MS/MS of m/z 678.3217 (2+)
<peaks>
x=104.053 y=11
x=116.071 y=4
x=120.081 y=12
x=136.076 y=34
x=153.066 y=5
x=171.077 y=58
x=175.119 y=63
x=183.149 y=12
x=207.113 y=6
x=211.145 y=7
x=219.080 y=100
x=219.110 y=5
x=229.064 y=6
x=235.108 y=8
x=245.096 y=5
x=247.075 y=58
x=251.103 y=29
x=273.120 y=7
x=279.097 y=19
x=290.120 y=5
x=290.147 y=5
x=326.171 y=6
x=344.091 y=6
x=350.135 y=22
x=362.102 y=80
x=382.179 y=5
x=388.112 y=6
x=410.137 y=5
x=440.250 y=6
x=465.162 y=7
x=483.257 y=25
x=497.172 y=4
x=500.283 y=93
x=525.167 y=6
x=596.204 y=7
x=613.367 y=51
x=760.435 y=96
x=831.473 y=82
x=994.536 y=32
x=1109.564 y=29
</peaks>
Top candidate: DMDYAFLPIDR (99%)
Mods: none; Formula: C61H90N14O19S; Theoretical neutral mass: 1354.6227 Da; Share of listed intensity explained: 90%; Precursor neutral mass: 1354.629 Da; Stretches of unproven order: D1-M2, P8-I9
Matched peaks:
<peaks>
x=104.053 y=11 (immonium M)
x=116.071 y=4 (unknown)
x=120.081 y=12 (immonium F)
x=136.076 y=34 (immonium Y)
x=153.066 y=5 (unknown)
x=171.077 y=58 (unknown)
x=175.119 y=63 (y1)
x=183.149 y=12 (LP-CO internal)
x=207.113 y=6 (YA-CO internal)
x=211.145 y=7 (LP internal)
x=219.080 y=100 (a2)
x=219.110 y=5 (unknown)
x=229.064 y=6 (b2-H2O)
x=235.108 y=8 (YA internal)
x=245.096 y=5 (unknown)
x=247.075 y=58 (b2)
x=251.103 y=29 (DY-CO internal)
x=273.120 y=7 (y2-NH3)
x=279.097 y=19 (DY internal)
x=290.120 y=5 (unknown)
x=290.147 y=5 (y2)
x=326.171 y=6 (PID internal)
x=344.091 y=6 (b3-H2O)
x=350.135 y=22 (DYA internal)
x=362.102 y=80 (b3)
x=382.179 y=5 (YAF internal)
x=388.112 y=6 (unknown)
x=410.137 y=5 (MDY internal)
x=440.250 y=6 (unknown)
x=465.162 y=7 (unknown)
x=483.257 y=25 (y4-NH3)
x=497.172 y=4 (a4)
x=500.283 y=93 (y4)
x=525.167 y=6 (b4)
x=596.204 y=7 (b5)
x=613.367 y=51 (y5)
x=760.435 y=96 (y6)
x=831.473 y=82 (y7)
x=994.536 y=32 (y8)
x=1109.564 y=29 (y9)
</peaks>

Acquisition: Enzyme: trypsin. The technique used to fragment the peptides was HCD.